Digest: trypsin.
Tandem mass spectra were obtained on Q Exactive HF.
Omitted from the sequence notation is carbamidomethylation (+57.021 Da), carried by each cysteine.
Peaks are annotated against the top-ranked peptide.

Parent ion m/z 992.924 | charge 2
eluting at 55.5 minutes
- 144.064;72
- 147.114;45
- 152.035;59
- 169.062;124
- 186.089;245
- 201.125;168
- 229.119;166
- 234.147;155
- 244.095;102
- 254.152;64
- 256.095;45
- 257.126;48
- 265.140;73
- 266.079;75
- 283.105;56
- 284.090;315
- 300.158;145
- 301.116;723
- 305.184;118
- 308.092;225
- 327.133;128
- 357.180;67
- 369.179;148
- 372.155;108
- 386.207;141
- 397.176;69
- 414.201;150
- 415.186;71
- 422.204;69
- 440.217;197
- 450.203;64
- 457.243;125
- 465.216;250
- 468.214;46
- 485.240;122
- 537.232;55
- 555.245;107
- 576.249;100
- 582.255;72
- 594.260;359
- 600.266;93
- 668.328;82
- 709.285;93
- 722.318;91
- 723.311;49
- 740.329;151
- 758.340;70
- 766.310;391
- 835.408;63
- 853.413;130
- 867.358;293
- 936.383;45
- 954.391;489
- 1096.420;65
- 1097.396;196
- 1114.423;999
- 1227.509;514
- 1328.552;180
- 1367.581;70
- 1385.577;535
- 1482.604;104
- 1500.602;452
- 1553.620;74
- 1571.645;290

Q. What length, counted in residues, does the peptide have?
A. Number of residues: 19.

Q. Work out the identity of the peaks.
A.
- y1, 147.114
- y2, 234.147
- y3, 305.184
- y4, 465.216
- y5, 594.260
- y6, 709.285
- y7, 766.310
- y8, 867.358
- y9, 954.391
- y10, 1114.423
- y11, 1227.509
- y12, 1328.552
- y13, 1385.577
- y14, 1500.602
- y15, 1571.645
- b2, 186.089
- b3, 301.116
- b4, 414.201
- b5, 485.240
- b6, 600.266
- b8, 758.340
- y5-18, 576.249
- y9-18, 936.383
- y10-18, 1096.420
- y10-17, 1097.396
- y14-18, 1482.604
- y15-18, 1553.620
- b2-17, 169.062
- b3-18, 283.105
- b3-17, 284.090
- b4-17, 397.176
- b5-17, 468.214
- b6-18, 582.255
- b8-18, 740.329
- b9-18, 853.413
- a4, 386.207
- a5, 457.243
- int. DL-28, 201.125
- int. DL, 229.119
- int. QD, 244.095
- int. DLA, 300.158
- int. QDL, 357.180
- int. DLAD, 415.186

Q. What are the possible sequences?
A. GQDLADGTICSTGDECASK 99%

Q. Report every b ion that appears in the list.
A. b2, b3, b4, b5, b6 and b8.

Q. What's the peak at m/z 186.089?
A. The annotation at m/z 186.089 is b2, which stands for the first 2 residues (GQ), charge 1+.

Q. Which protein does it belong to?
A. Is6, putative (IscW_ISCW024249, B7PFA2, Ixodes scapularis), residues 33 to 51; the same sequence is also encoded elsewhere (other genes: 1).